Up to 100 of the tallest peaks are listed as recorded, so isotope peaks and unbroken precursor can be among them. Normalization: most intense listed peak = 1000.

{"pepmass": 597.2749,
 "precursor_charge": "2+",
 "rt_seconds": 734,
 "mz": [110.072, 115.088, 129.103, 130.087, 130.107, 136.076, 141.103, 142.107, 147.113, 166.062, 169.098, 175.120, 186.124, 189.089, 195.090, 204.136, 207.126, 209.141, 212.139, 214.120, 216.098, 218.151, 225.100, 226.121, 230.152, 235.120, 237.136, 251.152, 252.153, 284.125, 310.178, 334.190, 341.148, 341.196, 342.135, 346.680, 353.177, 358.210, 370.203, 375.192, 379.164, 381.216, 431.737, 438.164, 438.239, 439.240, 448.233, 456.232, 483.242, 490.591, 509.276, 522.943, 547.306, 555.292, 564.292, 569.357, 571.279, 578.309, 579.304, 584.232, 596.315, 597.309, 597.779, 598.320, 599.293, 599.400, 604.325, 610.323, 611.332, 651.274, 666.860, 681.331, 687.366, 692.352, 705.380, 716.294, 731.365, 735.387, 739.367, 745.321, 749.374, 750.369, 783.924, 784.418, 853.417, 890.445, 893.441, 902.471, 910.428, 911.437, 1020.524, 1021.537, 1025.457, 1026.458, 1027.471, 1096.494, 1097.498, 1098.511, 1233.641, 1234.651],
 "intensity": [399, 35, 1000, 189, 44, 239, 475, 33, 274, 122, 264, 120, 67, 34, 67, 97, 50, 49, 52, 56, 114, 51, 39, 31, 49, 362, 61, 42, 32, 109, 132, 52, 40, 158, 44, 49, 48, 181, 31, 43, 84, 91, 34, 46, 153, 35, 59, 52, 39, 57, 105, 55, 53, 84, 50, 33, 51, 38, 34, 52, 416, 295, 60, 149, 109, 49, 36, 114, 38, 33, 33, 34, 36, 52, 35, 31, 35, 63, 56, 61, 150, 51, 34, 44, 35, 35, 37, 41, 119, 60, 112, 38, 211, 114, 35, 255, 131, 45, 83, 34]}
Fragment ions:
147.113	y1 +K
310.178	y2 +Y
381.216	y3 +A
438.239	y4 +G
509.276	y5 +A
610.323	y6 +T
739.367	y7 +E
853.417	y8 +N
910.428	y9 +G
1025.457	y10 +D
1096.494	y11 +A
169.098	b2 +PA
284.125	b3 +D
341.148	b4 +G
584.232	b6 +NE
129.103	y1-18
130.087	y1-17
438.164	b5-17
141.103	a2
136.076	Imm-Y
130.107	y1-18 isotope
142.107	a2 isotope
439.240	y4 isotope
611.332	y6 isotope
911.437	y9 isotope
1026.458	y10 isotope
1027.471	y10 2nd isotope
1097.498	y11 isotope
1098.511	y11 2nd isotope
Proposed sequence: PADGNETAGAYK (99%)
Elemental formula: C50H76N14O20
Error: -0.7 ppm
Explained intensity: 45%
Bond coverage: 11 of 11
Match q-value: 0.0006
Neutral mass: 1192.535 Da

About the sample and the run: The digest was prepared with trypsin. Dissociation method: HCD.